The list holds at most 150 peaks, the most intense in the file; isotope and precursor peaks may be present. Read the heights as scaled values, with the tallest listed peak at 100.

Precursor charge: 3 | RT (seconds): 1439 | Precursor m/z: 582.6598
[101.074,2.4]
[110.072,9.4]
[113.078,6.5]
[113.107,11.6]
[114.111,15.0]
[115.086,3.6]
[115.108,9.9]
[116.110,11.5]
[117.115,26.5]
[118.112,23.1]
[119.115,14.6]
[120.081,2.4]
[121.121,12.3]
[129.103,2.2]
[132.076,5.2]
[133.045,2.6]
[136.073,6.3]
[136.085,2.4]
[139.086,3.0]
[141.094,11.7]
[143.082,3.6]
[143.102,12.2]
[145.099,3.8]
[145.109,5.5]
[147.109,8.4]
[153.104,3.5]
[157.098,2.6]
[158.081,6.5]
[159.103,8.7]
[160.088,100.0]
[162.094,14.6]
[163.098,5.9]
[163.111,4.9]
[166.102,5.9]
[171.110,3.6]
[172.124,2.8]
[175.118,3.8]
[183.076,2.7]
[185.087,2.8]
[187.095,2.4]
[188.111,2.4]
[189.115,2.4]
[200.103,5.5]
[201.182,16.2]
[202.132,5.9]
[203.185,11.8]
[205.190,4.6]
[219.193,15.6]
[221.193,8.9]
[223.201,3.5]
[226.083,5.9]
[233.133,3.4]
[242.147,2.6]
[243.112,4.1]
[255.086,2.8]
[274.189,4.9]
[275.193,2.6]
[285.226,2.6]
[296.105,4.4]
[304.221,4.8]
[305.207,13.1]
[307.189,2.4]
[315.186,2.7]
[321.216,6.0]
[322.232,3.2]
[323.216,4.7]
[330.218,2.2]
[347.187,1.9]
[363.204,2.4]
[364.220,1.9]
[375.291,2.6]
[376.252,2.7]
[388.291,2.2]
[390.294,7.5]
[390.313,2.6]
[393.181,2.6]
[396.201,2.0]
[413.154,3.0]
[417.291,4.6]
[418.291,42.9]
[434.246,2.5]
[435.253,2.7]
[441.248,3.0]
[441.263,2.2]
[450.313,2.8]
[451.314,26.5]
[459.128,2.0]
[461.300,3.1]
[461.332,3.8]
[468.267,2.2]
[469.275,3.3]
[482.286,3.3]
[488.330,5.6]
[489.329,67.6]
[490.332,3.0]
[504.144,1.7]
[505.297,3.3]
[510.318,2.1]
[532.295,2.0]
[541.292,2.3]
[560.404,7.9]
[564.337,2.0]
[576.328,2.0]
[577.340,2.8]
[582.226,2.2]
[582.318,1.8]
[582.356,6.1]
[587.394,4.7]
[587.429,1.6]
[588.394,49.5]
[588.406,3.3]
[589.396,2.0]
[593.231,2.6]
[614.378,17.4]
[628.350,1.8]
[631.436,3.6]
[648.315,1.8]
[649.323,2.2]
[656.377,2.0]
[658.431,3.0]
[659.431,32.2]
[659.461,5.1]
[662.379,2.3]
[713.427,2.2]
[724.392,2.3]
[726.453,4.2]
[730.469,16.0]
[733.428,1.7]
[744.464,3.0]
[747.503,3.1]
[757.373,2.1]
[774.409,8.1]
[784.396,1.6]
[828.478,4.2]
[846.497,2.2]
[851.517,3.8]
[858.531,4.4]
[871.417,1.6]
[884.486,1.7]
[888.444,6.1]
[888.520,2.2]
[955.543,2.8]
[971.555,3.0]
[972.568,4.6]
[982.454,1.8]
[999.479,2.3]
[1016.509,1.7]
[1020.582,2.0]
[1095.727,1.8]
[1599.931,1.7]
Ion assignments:
ion	m/z
y1+	451.314
y2+	614.378
y3+	774.409
y4+	888.444
y5+	1016.509
b1+	418.291
b2+	489.329
b3+	588.406
b4+	659.431
b5+	730.469
b6+	858.531
b7+	972.568
y3-NH3+	757.373
y4-NH3+	871.417
y5-NH3+	999.479
b7-NH3+	955.543
a1+	390.294
a2+	461.332
a3+	560.404
a4+	631.436
int AVA	242.147
immonium Y	136.073
whole tag	305.207
reporter	113.107
reporter	114.111
reporter	115.108
reporter	116.110
reporter	117.115
reporter	118.112
reporter	119.115
reporter	121.121
b2+ M+1	490.332
Proposed peptide: [+304.2054]-IAVAAQNC[+57.0215]YK[+304.2054]
Conf.: 99%
Monoisotopic mass: 1744.9755 Da
Intensity explained: 41%
Bond coverage: 9 of 9
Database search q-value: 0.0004
Protein match: Triosephosphate isomerase (Tpi1, P17751)
Location: 60-69
Observed mass: 1744.958 Da
Order taken from the database: none

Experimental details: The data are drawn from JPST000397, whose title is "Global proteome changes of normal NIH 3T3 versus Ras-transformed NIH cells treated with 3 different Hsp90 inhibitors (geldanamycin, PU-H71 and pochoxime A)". Sample source (organism): Mus musculus. An isogenic pair of normal and Ras-transformed NIH-3T3 mouse fibroblasts was used to test how three chemically different Hsp90 inhibitors (geldanamycin, PU-H71, pochoxime A) change the proteome, and whether transformed cells are more sensitive. Cells were treated at IC25 doses or with DMSO for 24 h, and the eight conditions were multiplexed with iTRAQ 8-plex in three biological experiments, each fractionated before LC-MS/MS. The sample: material: cultured fibroblast cells; time: 24 h treatment; medium: DMEM with 10% fetal bovine serum; mixed in run: normal NIH-3T3 and Ras-transformed NIH-3T3 cells treated with vehicle (DMSO), geldanamycin, PU-H71 or pochoxime A. The peptides come from proteins digested with trypsin. Source instrument: TripleTOF 5600.